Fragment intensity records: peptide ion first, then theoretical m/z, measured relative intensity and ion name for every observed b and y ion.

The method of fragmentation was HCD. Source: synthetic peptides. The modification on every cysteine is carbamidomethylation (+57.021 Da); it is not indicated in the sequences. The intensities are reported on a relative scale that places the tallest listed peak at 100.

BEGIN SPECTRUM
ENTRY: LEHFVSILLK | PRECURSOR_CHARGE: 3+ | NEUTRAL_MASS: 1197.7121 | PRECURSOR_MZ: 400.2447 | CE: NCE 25
m/z	intensidade	atribuição
147.113	58	y1
187.144	8	y3 2+
190.600	2	b3 2+
243.134	4	b2
243.686	7	y4 2+
260.197	63	y2
264.134	5	b4 2+
287.202	5	y5 2+
313.668	4	b5 2+
357.184	10	b6 2+
373.281	100	y3
380.193	53	b3
410.271	1	y7 2+
413.727	2	b7 2+
478.800	23	y8 2+
486.365	34	y4
527.261	37	b4
543.321	47	y9 2+
573.397	89	y5
626.330	18	b5
672.465	14	y6
713.362	31	b6
819.534	19	y7
826.446	9	b7
939.530	4	b8
END SPECTRUM

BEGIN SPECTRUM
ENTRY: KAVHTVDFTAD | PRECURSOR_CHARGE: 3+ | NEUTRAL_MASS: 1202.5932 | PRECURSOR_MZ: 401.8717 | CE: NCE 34
m/z	intensidade	atribuição
134.045	100	y1
200.139	2	b2
205.082	19	y2
218.637	1	b4 2+
269.161	6	b5 2+
299.208	4	b3
318.695	3	b6 2+
376.208	52	b7 2+
436.267	13	b4
449.743	6	b8 2+
453.204	11	y8 2+
537.314	7	b5
636.383	7	b6
751.410	23	b7
898.478	7	b8
END SPECTRUM

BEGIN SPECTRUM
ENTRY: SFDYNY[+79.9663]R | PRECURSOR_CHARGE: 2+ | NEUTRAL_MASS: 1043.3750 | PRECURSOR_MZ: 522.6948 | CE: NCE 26
m/z	intensidade	atribuição
175.119	5	y1
235.108	24	b2
350.135	18	b3
405.645	1	y5 2+
418.149	6	y2
479.179	5	y6 2+
532.192	23	y3
695.255	40	y4
810.282	100	y5
END SPECTRUM